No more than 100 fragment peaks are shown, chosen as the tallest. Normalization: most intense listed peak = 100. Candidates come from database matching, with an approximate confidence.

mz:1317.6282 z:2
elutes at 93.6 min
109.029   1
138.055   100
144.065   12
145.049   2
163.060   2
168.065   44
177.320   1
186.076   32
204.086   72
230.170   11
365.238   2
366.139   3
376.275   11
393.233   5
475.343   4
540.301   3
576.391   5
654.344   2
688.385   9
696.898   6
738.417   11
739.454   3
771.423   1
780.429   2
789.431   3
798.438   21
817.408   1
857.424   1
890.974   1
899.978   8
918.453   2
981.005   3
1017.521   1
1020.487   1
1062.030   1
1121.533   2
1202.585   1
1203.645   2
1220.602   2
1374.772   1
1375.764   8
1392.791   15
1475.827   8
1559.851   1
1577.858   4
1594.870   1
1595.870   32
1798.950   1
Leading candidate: [+229.1629]-YFNYTVK[+229.1629] plus an N-glycan near 1241 Da; its composition is open
How sure: 0.90
Precursor neutral mass: 2633.242 Da
Peak identities:
376.28 y1
475.34 y2
576.39 y3
739.45 y4
393.23 b1
540.30 b2
654.34 b3
817.41 b4
918.45 b5
1017.52 b6
365.24 a1
138.06 ox HexNAc fragment
144.07 ox HexNAc fragment
168.07 ox HexNAc-2H2O
186.08 ox HexNAc-H2O
204.09 ox HexNAc
366.14 ox HexHexNAc
696.90 Y0 2+
798.44 Y1 2+
899.98 Y2 2+
981.01 Y3 2+
1062.03 Y4 2+
1392.79 Y0
1595.87 Y1
1798.95 Y2
230.17 cleaved tag

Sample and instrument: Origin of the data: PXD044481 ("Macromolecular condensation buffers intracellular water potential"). The specimen is from Mus musculus. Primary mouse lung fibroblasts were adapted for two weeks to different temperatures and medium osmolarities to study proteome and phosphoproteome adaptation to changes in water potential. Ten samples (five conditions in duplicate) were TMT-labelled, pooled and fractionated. Peptides were produced with trypsin as the protease. Mass spectrometer Q Exactive, fragmentation HCD.